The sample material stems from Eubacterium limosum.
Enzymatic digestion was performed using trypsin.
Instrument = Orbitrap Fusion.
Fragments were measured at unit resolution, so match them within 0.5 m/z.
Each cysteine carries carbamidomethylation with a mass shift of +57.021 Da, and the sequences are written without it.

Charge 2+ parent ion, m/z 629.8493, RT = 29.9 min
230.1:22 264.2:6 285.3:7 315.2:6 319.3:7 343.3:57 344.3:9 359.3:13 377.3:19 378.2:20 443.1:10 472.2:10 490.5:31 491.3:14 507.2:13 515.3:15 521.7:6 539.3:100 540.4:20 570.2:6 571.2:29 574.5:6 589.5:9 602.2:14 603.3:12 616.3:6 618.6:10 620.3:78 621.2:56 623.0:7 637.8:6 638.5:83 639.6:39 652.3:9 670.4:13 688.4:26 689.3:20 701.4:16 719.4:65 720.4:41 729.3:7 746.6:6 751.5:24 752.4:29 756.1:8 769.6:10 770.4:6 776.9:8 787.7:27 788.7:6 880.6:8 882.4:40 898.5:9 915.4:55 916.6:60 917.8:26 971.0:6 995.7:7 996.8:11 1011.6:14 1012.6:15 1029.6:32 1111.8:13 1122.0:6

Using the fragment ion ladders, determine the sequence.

Precursor m/z = 629.8493, charge = 2+, neutral mass = 1257.684 Da.

In the y series, reading runs from the C-terminus and begins at water plus a proton (19.018):
y? 377.3: +358.3 = residues not identified by this step
y? 490.5: +113.2 = L/I
y? 589.5: +99.0 = V
y? 688.4: +98.9 = V
y? 787.7: +99.3 = V
y? 916.6: +128.9 = E
y? 1029.6: +113.0 = L/I
What is left from the last y ion to MH+: 229.1 = a gap that fits D + N, or K/Q + T (order open)

Take a proton (1.007) as the start and read the b series from the N-terminus:
b2 230.1: +229.1 = a gap that fits D + N, or K/Q + T (order open)
b3 343.3: +113.2 = L/I
b4 472.2: +128.9 = E
b5 571.2: +99.0 = V
b6 670.4: +99.2 = V
b8 882.4: +212.0 = a gap that fits D + P, or L/I + V (order open)
b9 1011.6: +129.2 = E
What is left from the last b ion to MH+ less water: 229.1 = a gap that fits D + N, or K/Q + T (order open)

From these steps alone: [229.1]LEVVVLE[229.1]. Read L as L or I.

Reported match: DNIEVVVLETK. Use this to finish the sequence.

229.1 Da is DN, whose residues add up to 229.070.
229.1 Da is TK, whose residues add up to 229.143.
Whole peptide: calculated 1257.682 Da, measured 1257.684.

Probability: 0.99
Fragment assignments: y3 377.3, y4 490.5, y5 589.5, y6 688.4, y7 787.7, y8 916.6, y9 1029.6, y9^2 515.3, b2 230.1, b3 343.3, b4 472.2, b5 571.2, b6 670.4, b8 882.4, b9 1011.6, y3-H2O 359.3, y8-H2O 898.5, y9-NH3 1012.6, b6-H2O 652.3, b7-H2O 751.5, b7-NH3 752.4, a3 315.2, b7 or y7-H2O 769.6, y4+i 491.3, y7+i 788.7, y8+i 917.8